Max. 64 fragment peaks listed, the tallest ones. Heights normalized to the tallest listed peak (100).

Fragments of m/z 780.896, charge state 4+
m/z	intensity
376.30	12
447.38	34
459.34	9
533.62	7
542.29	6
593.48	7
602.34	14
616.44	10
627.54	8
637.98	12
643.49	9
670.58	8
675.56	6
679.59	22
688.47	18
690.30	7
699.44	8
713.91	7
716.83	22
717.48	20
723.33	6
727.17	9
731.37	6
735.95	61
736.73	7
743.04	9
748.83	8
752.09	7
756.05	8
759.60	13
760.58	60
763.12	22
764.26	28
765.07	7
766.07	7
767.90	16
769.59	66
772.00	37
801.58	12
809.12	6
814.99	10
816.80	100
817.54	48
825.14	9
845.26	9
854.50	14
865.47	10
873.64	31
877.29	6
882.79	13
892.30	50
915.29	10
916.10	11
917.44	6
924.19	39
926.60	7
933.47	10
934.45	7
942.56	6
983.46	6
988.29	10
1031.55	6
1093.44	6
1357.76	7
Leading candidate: [+229.1629]-DGDVTVTNDGATILSM[+15.9949]MDVDHQIAK[+229.1629] (0.60); alternatively [+229.1629]-DGDVTVTNDGATILSMM[+15.9949]DVDHQIAK[+229.1629] (0.35)
Same sequence; the site is what is uncertain.
Species: Homo sapiens
Measured neutral mass: 3119.555 Da
Explained peaks (top candidate): 376.30 [y1] | 447.38 [y2] | 602.34 [b10^2+] | 616.44 [b4] | 637.98 [b11^2+] | 643.49 [y9^2+] | 670.58 [y4-H2O] | 679.59 [b12-H2O^2+] | 688.47 [y4] | 699.44 [b5-H2O] | 716.83 [y10^2+] | 717.48 [b5] | 735.95 [b13-H2O^2+] | 760.58 [y11^2+] | 801.58 [b14^2+] | 816.80 [y12^2+] | 845.26 [b15^2+] | 873.64 [y13^2+] | 917.44 [b7] | 924.19 [y14^2+] | 988.29 [y16^2+] | 1031.55 [b8] | 1357.76 [b12-H2O]

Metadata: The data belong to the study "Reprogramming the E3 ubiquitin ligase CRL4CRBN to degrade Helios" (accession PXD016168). The sample under study is from Homo sapiens. Protein digestion was performed with trypsin. Which instrument and fragmentation? Orbitrap Fusion Lumos and CID. Fragment m/z values are accurate only to about 0.5.